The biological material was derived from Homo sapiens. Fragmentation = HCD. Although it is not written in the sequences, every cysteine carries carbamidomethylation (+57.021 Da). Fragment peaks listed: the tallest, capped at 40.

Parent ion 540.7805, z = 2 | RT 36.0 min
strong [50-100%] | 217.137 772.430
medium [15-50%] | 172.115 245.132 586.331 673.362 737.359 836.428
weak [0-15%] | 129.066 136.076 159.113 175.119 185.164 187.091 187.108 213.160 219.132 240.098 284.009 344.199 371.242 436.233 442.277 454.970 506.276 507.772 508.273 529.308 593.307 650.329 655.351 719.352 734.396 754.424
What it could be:
1. MIVSGSAIM(+15.99)R - confident, 99%
Modifications: oxidation on M9
Formula: C44H81N13O14S2
Theoretical neutral mass: 1079.5467 Da
Precursor mass error: -0.3 ppm
Intensity explained: 85%
Protein: Ribulose-phosphate 3-epimerase (RPE, Q96AT9)
Location: 193-202
Neutral mass: 1079.546 Da
Order taken from the database: M1-I2, A7-M9
Peak annotations: a2 = 217.14, y8-CH4SO = 772.43, y7-CH4SO = 673.36, b2 = 245.13, y7 = 737.36, y8 = 836.43, y6-CH4SO = 586.33, y6 = 650.33, internal-VS = 187.11, y1 = 175.12, b3 = 344.20, y5-CH4SO = 529.31, y5 = 593.31, y4-CH4SO = 442.28, internal-VS-CO = 159.11, internal-IV = 213.16, y3-CH4SO = 371.24, internal-IV-CO = 185.16, y7-H2O = 719.35, y4 = 506.28